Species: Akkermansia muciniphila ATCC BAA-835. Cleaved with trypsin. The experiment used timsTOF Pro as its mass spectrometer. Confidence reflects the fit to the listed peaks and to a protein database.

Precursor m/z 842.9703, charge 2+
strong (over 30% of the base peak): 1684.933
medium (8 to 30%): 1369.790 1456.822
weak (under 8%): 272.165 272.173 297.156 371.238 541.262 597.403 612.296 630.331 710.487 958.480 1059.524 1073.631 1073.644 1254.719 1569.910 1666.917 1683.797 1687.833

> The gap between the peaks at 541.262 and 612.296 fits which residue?
Observed 71.034, residue mass 71.037, matched to alanine (A).

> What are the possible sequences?
1) DISPQAPEHLLLVPR - firm

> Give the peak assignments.
272.173: y2, 297.156: internal PQA, 371.238: y3, 541.262: b5, 597.403: y5, 612.296: b6, 710.487: y6, 1073.644: y9, 1254.719: y11-18, 1369.790: y12, 1456.822: y13, 1569.910: y14, 1684.933: p

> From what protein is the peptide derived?
Histidine triad (HIT) protein (Amuc_0268, B2UMG2), residues 30 to 44.

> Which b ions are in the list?
b5 and b6.